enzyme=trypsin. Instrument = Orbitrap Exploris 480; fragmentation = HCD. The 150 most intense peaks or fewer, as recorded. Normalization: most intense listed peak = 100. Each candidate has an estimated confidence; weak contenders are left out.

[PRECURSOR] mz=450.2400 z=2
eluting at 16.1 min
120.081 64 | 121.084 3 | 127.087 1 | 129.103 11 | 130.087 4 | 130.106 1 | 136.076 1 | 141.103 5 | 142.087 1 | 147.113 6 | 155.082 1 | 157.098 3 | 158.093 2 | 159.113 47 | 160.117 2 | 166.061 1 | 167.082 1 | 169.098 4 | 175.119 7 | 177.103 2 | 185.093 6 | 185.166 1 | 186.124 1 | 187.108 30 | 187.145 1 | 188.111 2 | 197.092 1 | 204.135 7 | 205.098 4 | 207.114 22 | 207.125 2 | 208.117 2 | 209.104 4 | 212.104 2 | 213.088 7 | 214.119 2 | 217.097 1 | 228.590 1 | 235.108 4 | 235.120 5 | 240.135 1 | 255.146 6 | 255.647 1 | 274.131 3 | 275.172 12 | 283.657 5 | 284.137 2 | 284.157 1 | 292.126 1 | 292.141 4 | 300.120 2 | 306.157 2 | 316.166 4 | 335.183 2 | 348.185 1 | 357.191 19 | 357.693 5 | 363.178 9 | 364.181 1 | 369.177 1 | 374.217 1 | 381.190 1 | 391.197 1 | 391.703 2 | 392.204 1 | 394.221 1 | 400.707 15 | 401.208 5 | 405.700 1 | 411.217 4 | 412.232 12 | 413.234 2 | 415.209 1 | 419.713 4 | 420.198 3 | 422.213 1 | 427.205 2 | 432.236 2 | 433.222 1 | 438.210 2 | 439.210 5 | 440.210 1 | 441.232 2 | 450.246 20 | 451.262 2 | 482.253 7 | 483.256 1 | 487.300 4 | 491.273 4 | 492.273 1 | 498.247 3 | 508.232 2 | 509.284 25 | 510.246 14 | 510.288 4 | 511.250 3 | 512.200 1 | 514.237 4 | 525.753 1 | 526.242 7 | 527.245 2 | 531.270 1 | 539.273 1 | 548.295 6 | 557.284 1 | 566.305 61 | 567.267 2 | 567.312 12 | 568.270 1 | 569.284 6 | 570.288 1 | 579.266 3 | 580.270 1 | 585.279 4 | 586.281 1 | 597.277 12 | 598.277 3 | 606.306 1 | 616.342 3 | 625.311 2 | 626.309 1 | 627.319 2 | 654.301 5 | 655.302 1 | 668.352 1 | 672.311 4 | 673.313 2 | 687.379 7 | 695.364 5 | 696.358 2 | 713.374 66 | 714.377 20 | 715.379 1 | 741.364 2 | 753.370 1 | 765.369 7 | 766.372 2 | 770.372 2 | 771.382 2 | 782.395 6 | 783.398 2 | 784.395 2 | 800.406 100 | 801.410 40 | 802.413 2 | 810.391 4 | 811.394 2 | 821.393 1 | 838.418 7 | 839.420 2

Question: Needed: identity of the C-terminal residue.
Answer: K = lysine.

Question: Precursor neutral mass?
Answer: 898.465 Da, where the mass equals 2 times (m/z − 1.00728).

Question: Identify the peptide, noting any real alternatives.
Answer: VSFGPHAGK [0.99]

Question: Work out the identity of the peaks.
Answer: 800.406 y8+; 713.374 y7+; 120.081 Imm-F; 566.305 y6+; 159.113 a2+; 801.410 y8+ isotope; 187.108 b2+; 509.284 y5+; 207.114 int(SF-CO); 714.377 y7+ isotope; 357.191 y7++; 400.707 y8++; 412.232 y4+; 275.172 y3+; 567.312 y6+ isotope; 129.103 y1-H2O+; 363.178 int(GPHA); 204.135 y2+; 782.395 y8-H2O+; 255.146 y5++; 147.113 y1+; 357.693 y7++ isotope; 283.657 y6++; 235.120 int(PH); 439.210 int(FGPH); 401.208 y8++ isotope; 130.087 y1-NH3+; 292.141 int(GPH); 169.098 b2-H2O+; 235.108 int(SF); 510.288 y5+ isotope; 316.166 b3-H2O+; 205.098 int(FG); 209.104 int(HA); 121.084 Imm-F isotope; 783.398 y8-H2O+ isotope; 391.703 y8-H2O++; 160.117 a2+ isotope; 207.125 int(PH-CO); 177.103 int(FG-CO); 413.234 y4+ isotope; 208.117 int(SF-CO) isotope; 188.111 b2+ isotope; 441.232 p-H2O++; 802.413 y8+ 2nd isotope; 306.157 int(PHA); 784.395 y8-H2O+ 2nd isotope; 625.311 b6+; 130.106 y1-H2O+ isotope; 127.087 int(GP-CO); 392.204 y8-H2O++ isotope; 364.181 int(GPHA) isotope; 155.082 int(GP); 394.221 y4-H2O+; 715.379 y7+ 2nd isotope; 440.210 int(FGPH) isotope; 284.157 y6++ isotope; 753.370 b8+; 186.124 y2-H2O+; 391.197 b4+; 255.647 y5++ isotope; 626.309 b6+ isotope; 217.097 int(SF-H2O)

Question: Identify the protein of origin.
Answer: Large ribosomal subunit protein eL14 (RPL14, P50914), residues 15 to 23.

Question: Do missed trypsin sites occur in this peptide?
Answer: There are none.

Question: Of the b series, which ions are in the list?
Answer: b2, b4, b6 and b8.

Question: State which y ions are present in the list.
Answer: y1, y2, y3, y4, y5, y6, y7 and y8.